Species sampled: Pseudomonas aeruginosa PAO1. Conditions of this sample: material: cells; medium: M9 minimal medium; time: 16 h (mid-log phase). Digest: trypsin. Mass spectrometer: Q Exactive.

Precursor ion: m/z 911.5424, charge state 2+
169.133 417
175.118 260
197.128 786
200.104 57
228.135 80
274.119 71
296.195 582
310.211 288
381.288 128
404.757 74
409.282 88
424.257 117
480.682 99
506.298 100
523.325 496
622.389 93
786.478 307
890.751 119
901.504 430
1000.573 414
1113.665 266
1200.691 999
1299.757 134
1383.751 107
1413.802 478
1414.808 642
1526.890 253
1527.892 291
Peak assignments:
  175.118 y1 +R
  786.478 y7
  901.504 y8 +D
  1000.573 y9 +V
  1113.665 y10 +L
  1200.691 y11 +S
  1299.757 y12 +V
  1413.802 y13 +N
  1526.890 y14 +I
  197.128 b2 +VP
  296.195 b3 +V
  409.282 b4 +I
  523.325 b5 +N
  622.389 b6 +V
  506.298 b5-NH3
  169.133 a2
  381.288 a4
  228.135 internal IN
  310.211 internal PVI
  424.257 internal PVIN
  1414.808 y13 isotope
  1527.892 y14 isotope
Assignment: VPVINVSLVDLTVQVAR
Reliability: 0.99
Modified residues: none
Mass error: -1.2 ppm
Share of listed intensity explained: 94%
Cleavages seen: 10 of 16
Source protein: Glyceraldehyde-3-phosphate dehydrogenase (gap, P27726)
Taxon: Pseudomonas aeruginosa